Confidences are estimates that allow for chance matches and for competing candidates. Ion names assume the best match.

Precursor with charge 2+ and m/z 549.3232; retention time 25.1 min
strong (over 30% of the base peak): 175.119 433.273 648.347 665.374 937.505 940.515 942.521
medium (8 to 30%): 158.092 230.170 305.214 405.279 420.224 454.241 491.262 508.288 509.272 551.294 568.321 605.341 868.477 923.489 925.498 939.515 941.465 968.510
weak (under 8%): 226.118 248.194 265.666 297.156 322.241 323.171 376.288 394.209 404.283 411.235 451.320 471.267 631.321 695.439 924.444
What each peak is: 175.119 [y1 +R] | 471.267 [y4 +PQA] | 568.321 [y5 +P] | 665.374 [y6 +P] | 433.273 [b1 +[+304.2071]-Q] | 158.092 [y1-NH3] | 454.241 [y4-NH3] | 551.294 [y5-NH3] | 648.347 [y6-NH3] | 405.279 [a1] | 226.118 [int(PQ)] | 297.156 [int(PQA)] | 323.171 [int(PPQ)] | 394.209 [int(PPQA)] | 420.224 [int(PPPQ)] | 491.262 [int(PPPQA)] | 305.214 [cleaved tag]
Putative IDs:
* [+304.2071]-QPPPQAR 0.98
Modified residues: a TMTpro tag on the N-terminus
Calculated mass: 1096.6314 Da
Intensity explained: 51%
Bonds covered: 4 of 6
Taxon: Mus musculus
Precursor neutral mass: 1096.632 Da
Order not fixed by the main ion series: P4-A6

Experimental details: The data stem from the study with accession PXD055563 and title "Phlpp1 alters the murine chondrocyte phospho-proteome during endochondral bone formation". The sample was taken from Mus musculus. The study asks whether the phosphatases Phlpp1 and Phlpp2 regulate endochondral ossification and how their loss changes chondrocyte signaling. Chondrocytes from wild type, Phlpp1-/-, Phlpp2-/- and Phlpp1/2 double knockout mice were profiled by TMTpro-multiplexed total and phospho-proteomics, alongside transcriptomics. Conditions of this sample: material: chondrocytes; extract: total protein (unenriched); fraction: 07. Digestion of the proteins employed trypsin. Acquisition instrument: Orbitrap Fusion Lumos.